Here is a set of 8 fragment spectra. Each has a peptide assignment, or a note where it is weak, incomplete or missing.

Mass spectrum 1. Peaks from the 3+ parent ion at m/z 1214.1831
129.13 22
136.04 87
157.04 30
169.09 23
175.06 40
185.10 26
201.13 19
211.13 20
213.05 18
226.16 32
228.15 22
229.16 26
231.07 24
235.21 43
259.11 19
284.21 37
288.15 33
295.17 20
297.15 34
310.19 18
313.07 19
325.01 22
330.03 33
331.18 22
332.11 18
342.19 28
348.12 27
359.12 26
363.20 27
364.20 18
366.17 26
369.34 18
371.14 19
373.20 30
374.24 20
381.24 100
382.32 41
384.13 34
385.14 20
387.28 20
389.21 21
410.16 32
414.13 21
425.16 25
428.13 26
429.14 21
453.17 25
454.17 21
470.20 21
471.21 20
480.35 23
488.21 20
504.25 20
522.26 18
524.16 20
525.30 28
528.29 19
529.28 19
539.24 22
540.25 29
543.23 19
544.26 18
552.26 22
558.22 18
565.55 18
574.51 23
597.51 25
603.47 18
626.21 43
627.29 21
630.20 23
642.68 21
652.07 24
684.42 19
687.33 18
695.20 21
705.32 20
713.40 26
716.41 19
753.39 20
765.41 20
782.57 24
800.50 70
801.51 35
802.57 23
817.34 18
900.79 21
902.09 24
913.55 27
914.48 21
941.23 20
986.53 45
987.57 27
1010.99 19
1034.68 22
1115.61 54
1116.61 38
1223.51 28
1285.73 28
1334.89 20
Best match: unknown
Precursor neutral mass: 3639.527 Da

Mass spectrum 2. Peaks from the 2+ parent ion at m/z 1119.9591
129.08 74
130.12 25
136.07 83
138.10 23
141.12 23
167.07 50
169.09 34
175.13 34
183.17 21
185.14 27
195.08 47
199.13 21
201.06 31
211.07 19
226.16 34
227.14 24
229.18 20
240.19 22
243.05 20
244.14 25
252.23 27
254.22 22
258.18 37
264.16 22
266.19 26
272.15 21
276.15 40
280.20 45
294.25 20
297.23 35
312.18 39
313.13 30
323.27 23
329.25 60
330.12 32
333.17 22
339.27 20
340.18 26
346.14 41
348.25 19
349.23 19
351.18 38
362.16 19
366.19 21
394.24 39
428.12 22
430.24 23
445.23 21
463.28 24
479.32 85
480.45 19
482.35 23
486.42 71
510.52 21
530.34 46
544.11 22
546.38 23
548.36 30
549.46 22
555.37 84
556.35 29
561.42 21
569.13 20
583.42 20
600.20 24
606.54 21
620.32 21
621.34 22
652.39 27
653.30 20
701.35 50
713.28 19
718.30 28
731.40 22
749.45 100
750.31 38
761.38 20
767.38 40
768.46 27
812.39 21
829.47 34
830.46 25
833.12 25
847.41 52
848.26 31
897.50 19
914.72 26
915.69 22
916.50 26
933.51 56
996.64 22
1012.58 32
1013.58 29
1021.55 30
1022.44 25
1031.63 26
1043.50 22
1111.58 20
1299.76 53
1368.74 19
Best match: LS(+79.97)PAKS(+79.97)PSLS(+79.97)PSPPS(+79.97)PIEK [tentative, 40%]; alternatively LS(+79.97)PAKSPS(+79.97)LS(+79.97)PSPPS(+79.97)PIEK [doubtful, 10%]; alternatively LSPAKS(+79.97)PS(+79.97)LS(+79.97)PSPPS(+79.97)PIEK [doubtful, 10%]; alternatively LSPAKS(+79.97)PSLS(+79.97)PS(+79.97)PPS(+79.97)PIEK [doubtful, 5%]
The peaks do not settle the modification site.
Precursor neutral mass: 2237.904 Da
Interpreted peaks (top candidate): y2 (276.15), y4 (486.42), y7 (847.41), y9 (1031.63), y1-H2O (129.08), y5-H3PO4 (555.37), y6-H3PO4 (652.39), y7-H3PO4 (749.45), y8-H2O (916.50), b2-H3PO4 (183.17), b3-H3PO4 (280.20), b4-H3PO4 (351.18), b5-H3PO4 (479.32), y9-H3PO4 or b17-H3PO4++ (933.51), b5-H3PO4 13C (480.45), y5-H3PO4 13C (556.35), y7 13C (848.26)

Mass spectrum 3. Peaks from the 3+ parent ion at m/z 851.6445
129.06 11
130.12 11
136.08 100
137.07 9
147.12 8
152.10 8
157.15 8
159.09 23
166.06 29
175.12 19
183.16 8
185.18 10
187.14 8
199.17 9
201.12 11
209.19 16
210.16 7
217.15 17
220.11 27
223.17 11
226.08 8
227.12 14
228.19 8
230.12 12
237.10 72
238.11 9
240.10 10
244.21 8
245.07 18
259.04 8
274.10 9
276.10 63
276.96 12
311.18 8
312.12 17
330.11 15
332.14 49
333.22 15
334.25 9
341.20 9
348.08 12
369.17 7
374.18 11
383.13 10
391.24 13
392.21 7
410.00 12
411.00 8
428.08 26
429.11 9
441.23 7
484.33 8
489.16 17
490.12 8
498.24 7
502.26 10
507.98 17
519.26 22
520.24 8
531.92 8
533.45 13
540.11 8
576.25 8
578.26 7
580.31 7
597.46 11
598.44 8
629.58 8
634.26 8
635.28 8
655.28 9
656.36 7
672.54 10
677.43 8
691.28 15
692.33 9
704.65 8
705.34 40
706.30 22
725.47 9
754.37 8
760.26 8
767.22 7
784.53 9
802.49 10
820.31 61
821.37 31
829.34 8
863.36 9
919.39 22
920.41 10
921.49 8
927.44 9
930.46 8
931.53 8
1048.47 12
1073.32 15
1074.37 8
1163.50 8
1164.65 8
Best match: VHPFEDSDS(+79.97)S(+79.97)EDEVDWQDTR [leaning, 65%]; alternatively VHPFEDS(+79.97)DS(+79.97)SEDEVDWQDTR [doubtful, 15%]; alternatively VHPFEDS(+79.97)DSS(+79.97)EDEVDWQDTR [doubtful, 15%]
The peaks do not settle the modification site.
Species: Mus musculus
Precursor neutral mass: 2551.912 Da
Interpreted peaks (top candidate): y1 (175.12), y2 (276.10), y3 (391.24), y4 (519.26), y5 (705.34), y6 (820.31), y7 (919.39), y8 (1048.47), y9 (1163.50), b2 (237.10), b8 (927.44), y1-H2O (157.15), y3-NH3 (374.18), a2 (209.19), W immonium (159.09), y4 13C (520.24), y5 13C (706.30), y6 13C (821.37), y7 13C (920.41)

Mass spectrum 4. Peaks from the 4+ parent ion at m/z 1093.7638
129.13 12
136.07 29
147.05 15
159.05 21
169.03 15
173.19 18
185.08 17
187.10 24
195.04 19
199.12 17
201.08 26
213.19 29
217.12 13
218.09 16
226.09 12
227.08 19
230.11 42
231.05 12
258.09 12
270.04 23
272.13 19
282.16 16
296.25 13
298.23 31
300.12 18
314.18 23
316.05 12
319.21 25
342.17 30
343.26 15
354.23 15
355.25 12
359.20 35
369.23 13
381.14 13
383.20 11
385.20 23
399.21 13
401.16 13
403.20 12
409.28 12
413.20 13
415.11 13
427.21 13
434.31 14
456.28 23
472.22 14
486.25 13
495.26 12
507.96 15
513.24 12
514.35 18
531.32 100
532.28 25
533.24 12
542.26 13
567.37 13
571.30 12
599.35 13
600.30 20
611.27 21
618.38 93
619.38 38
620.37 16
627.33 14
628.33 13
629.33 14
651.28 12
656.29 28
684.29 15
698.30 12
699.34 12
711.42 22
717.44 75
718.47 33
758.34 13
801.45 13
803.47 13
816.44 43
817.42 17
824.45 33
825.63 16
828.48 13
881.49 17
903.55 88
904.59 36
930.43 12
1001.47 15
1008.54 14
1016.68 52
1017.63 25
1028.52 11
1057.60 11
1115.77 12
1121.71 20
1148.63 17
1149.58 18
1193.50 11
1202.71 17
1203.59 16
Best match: TQEPAEPQKDELLGFTDQSFS(+79.97)PEDAESLSVLSVVSPDTAK [leaning, 65%]; alternatively TQEPAEPQKDELLGFTDQSFSPEDAES(+79.97)LSVLSVVSPDTAK [doubtful, 10%]; alternatively TQEPAEPQKDELLGFTDQS(+79.97)FSPEDAESLSVLSVVSPDTAK [doubtful, 10%]; alternatively TQEPAEPQKDELLGFT(+79.97)DQSFSPEDAESLSVLSVVSPDTAK [doubtful, 10%]
The peaks do not settle the modification site.
Species: Mus musculus
Precursor neutral mass: 4371.026 Da
Interpreted peaks (top candidate): y3 (319.21), y4 (434.31), y5 (531.32), y6 (618.38), y7 (717.44), y8 (816.44), y9 (903.55), y10 (1016.68), y11 (1115.77), y12 (1202.71), b2 (230.11), b3 (359.20), b4 (456.28), b6 (656.29), b8 (881.49), b11++ (627.33), y1-H2O (129.13), y6-H2O (600.30), b3-NH3 (342.17), y5 13C (532.28), y6 13C (619.38), y7 13C (718.47), y8 13C (817.42), y9 13C (904.59), y10 13C (1017.63), y12 13C (1203.59)

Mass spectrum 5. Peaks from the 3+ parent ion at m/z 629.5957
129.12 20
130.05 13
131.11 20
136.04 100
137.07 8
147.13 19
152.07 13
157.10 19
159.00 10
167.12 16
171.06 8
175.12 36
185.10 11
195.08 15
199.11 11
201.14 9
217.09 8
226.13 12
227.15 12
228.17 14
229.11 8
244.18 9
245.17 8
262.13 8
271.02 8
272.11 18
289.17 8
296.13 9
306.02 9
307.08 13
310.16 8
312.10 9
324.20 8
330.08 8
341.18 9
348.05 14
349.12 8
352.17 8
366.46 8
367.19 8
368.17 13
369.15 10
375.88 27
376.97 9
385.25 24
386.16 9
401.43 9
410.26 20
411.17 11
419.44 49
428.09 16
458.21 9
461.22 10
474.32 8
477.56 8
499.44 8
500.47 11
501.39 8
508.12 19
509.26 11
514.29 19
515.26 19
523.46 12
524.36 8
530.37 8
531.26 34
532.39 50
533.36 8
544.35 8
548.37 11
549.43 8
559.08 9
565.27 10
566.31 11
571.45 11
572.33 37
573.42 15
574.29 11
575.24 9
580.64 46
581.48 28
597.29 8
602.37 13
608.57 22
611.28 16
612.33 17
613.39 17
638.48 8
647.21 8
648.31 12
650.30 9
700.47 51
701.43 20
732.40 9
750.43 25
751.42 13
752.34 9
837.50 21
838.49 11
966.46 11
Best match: SASETS(+79.97)T(+79.97)PEHQGGGLLR [tentative, 45%]; alternatively SAS(+79.97)ETST(+79.97)PEHQGGGLLR [doubtful, 20%]; alternatively SASET(+79.97)ST(+79.97)PEHQGGGLLR [doubtful, 15%]
The peaks do not settle the modification site.
Precursor neutral mass: 1885.765 Da
Interpreted peaks (top candidate): y1 (175.12), y3 (401.43), y6 (572.33), y7 (700.47), y8 (837.50), y8++ (419.44), y9 (966.46), y10++ (532.39), b2 (159.00), b8++ (461.22), y1-H2O (157.10), a2 (131.11), y4 or b5-H2O (458.21), y6 13C (573.42), y7 13C (701.43), y8 13C (838.49)

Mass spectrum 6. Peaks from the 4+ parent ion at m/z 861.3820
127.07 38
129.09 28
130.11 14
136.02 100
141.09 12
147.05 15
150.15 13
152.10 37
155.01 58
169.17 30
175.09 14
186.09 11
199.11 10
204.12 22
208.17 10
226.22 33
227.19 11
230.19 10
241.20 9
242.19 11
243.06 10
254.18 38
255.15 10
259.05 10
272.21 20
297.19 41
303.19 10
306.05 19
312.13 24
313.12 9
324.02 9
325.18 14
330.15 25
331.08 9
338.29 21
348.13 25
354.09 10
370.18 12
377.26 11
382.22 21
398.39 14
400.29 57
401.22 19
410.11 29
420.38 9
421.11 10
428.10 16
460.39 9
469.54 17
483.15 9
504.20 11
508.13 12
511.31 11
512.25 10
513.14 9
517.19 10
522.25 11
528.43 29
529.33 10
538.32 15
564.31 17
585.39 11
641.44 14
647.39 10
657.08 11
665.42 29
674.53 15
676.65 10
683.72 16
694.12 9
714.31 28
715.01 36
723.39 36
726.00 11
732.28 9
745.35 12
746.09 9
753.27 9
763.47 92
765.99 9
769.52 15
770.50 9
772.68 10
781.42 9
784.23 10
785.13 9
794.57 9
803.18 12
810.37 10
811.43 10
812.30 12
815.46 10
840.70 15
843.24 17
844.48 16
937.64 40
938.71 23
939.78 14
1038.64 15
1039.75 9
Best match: none found
Precursor neutral mass: 3441.499 Da

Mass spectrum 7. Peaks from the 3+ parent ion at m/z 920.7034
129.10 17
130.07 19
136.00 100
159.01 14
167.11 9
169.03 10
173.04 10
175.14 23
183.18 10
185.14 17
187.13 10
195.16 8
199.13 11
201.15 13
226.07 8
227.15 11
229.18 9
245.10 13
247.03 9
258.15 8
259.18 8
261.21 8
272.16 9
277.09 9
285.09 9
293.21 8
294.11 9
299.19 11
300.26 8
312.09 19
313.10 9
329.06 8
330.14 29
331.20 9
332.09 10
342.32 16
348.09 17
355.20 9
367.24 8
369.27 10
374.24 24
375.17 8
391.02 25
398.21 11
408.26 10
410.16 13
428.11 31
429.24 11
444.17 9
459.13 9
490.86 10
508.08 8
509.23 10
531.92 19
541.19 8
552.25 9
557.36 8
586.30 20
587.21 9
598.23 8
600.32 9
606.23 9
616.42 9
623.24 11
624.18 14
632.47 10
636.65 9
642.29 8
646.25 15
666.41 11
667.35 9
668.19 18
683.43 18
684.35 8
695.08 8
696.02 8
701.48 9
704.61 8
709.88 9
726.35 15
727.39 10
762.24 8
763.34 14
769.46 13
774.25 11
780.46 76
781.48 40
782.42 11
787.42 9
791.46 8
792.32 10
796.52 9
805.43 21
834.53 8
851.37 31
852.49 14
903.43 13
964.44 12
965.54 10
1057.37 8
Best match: WESHGES(+79.97)SS(+79.97)ELDEYLAPPPDAQR [doubtful, 20%]; alternatively WESHGES(+79.97)S(+79.97)SELDEYLAPPPDAQR [doubtful, 15%]; alternatively WES(+79.97)HGESSS(+79.97)ELDEYLAPPPDAQR [doubtful, 15%]; alternatively WESHGESS(+79.97)S(+79.97)ELDEYLAPPPDAQR [doubtful, 15%]
The peaks do not settle the modification site.
Precursor neutral mass: 2759.088 Da
Interpreted peaks (top candidate): y1 (175.14), y3 (374.24), y5 (586.30), y6 (683.43), y7 (780.46), y8 (851.37), y9 (964.44), b6 (726.35), b8++ (490.86), b11++ (695.08), b7-H3PO4++ (398.21), b11-H3PO4++ (646.25), Y immonium (136.00), y5 13C (587.21), y6 13C (684.35), y7 13C (781.48), y8 13C (852.49)

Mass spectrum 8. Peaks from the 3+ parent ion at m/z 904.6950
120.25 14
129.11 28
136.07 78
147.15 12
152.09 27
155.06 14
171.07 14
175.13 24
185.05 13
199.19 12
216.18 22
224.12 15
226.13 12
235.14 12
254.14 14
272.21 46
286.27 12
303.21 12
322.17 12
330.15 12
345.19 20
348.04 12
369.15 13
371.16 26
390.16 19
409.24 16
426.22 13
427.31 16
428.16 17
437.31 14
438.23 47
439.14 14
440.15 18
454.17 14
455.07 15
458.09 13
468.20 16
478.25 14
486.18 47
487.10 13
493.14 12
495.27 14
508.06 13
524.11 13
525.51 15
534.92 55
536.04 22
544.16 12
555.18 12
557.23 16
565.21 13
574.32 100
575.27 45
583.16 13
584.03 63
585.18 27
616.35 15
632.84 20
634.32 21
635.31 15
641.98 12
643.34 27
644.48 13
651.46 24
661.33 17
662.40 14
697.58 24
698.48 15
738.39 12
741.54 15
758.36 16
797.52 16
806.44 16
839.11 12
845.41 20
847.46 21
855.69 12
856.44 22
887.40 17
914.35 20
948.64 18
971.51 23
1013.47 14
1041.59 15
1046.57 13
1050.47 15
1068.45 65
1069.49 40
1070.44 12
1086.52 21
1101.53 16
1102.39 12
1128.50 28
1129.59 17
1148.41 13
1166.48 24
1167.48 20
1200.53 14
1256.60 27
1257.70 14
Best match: SKEPSSPGTDDVFT(+79.97)PGSSDS(+79.97)PSSQR [leaning, 75%]; alternatively SKEPSSPGTDDVFTPGS(+79.97)SDS(+79.97)PSSQR [doubtful, 15%]
The peaks do not settle the modification site.
Species: Mus musculus
Precursor neutral mass: 2711.063 Da
Interpreted peaks (top candidate): y1 (175.13), y2 (303.21), y3 (390.16), y5 (574.32), y7 (856.44), y14++ (806.44), b2 (216.18), b3 (345.19), b6 (616.35), b11 (1101.53), b12 (1200.53), y6-H3PO4 (643.34), y7-H3PO4 (758.36), y8-H3PO4 (845.41), y11-H3PO4 (1086.52), y11-H2O (1166.48), F immonium (120.25), y5 13C (575.27), y6-H3PO4 13C (644.48), b11 13C (1102.39), y11-H2O 13C (1167.48)

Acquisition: The biological material was derived from Mus musculus. Instrument | Orbitrap Fusion Lumos. MS2 resolution: low (0.5 m/z tolerance).